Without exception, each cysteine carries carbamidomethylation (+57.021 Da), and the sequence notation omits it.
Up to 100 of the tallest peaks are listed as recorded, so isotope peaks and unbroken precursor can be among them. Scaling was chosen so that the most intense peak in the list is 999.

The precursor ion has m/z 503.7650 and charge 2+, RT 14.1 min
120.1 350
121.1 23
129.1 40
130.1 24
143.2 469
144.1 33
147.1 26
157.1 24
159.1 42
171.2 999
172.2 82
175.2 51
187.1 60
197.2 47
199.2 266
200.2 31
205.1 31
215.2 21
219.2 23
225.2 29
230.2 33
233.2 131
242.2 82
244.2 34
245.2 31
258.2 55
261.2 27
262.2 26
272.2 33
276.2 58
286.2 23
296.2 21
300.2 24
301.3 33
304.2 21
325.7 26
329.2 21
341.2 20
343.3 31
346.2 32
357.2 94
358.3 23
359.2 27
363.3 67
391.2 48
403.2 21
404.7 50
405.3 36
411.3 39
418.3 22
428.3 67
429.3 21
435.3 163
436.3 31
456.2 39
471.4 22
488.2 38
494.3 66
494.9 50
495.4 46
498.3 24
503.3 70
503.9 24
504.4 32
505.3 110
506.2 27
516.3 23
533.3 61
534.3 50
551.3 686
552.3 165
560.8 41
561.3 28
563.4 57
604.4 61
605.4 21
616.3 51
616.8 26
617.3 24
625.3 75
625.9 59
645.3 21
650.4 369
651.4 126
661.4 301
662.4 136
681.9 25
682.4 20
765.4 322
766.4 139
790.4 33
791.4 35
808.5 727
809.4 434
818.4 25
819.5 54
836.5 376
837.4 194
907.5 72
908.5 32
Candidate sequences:
1. VVFGVNDEK (99%)
Modified residues: none
Molecular formula: C45H71N11O15
Calculated monoisotopic mass: 1005.5131 Da
Mass error: +2.3 ppm
Matched intensity: 40%
Bond coverage: 7 of 8
From protein: pyruvate, phosphate dikinase (Nmar_0951, A9A2D6)
Precursor neutral mass: 1005.515 Da
Stretches of unproven order: V5-N6
Fragment matches: 171.2 [a_2], 808.5 [y_7], 809.4 [y_7 M+1], 120.1 [immonium F], 661.4 [y_6], 199.2 [b_2], 662.4 [y_6 M+1], 907.5 [y_8], 604.4 [y_5], 276.2 [y_2], 258.2 [y_2-18], 616.3 [b_6], 391.2 [y_3], 129.1 [y_1-18], 488.2 [y_4-17], 791.4 [y_7-17], 790.4 [y_7-18], 908.5 [y_8 M+1], 346.2 [b_3], 147.1 [y_1], 403.2 [b_4], 605.4 [y_5 M+1]

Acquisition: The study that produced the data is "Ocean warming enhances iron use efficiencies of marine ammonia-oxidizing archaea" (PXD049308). The analysed material came from Nitrosopumilus maritimus SCM1. Recorded for this sample: strain: SCM1; material: whole cells; medium: trace metal clean medium with 1 mM ammonia. Cleaved with trypsin. The mass spectrometer used for acquisition was Orbitrap Fusion. Fragments were measured at unit resolution, so match them within 0.5 m/z.